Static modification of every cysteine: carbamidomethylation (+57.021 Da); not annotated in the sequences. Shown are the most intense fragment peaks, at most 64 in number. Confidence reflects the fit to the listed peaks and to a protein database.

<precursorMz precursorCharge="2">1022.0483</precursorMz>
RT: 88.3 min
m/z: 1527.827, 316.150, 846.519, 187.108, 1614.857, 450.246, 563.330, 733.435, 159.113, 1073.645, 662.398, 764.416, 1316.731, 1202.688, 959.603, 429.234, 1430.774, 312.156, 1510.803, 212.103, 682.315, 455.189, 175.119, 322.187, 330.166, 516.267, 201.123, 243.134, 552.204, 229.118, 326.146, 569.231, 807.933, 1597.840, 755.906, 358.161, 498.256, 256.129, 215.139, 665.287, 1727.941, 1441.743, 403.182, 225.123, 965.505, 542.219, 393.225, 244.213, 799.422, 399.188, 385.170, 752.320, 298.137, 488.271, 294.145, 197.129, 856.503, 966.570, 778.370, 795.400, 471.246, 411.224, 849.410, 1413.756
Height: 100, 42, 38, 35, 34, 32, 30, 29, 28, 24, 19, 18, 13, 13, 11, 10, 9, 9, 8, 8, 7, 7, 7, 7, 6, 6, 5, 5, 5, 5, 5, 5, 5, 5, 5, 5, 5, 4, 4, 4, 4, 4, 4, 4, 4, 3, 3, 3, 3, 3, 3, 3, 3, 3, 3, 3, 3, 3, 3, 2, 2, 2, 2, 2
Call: SVELSPNNENILAVIGAFR
Match confidence: high
Modified residues: none
Explained intensity: 91%
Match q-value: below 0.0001
Neutral mass: 2042.082 Da
Residues whose order the peaks leave open: S1-V2
Annotation: 175.119 y1, 322.187 y2, 393.225 y3, 450.246 y4, 563.330 y5, 662.398 y6, 733.435 y7, 846.519 y8, 959.603 y9, 1073.645 y10, 1202.688 y11, 1316.731 y12, 1430.774 y13, 1527.827 y14, 764.416 y14++, 1614.857 y15, 807.933 y15++, 1727.941 y16, 187.108 b2, 316.150 b3, 429.234 b4, 516.267 b5, 1413.756 y13-NH3, 1510.803 y14-NH3, 755.906 y14-NH3++, 1597.840 y15-NH3, 799.422 y15-NH3++, 298.137 b3-H2O, 411.224 b4-H2O, 498.256 b5-H2O, 159.113 a2, 488.271 a5, 201.123 int. LS, 212.103 int. PN, 215.139 int. EL-CO, 225.123 int. EL-H2O, 229.118 int. VE, 243.134 int. EL, 312.156 int. ELS-H2O, 326.146 int. PNN, 330.166 int. ELS, 455.189 int. PNNE, 569.231 int. PNNEN, 682.315 int. PNNENI

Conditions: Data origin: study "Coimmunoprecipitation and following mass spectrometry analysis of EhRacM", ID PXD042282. The sample material stems from Entamoeba histolytica HM-1:IMSS. The sample: strain: HM-1:IMSS; material: trophozoites; genotype: empty vector (pEhEx-HA mock); treatment: DSP crosslinking; medium: BIS medium; extract: anti-HA co-immunoprecipitation eluate. Digestion: trypsin. Note that the instrument was Orbitrap Fusion Lumos.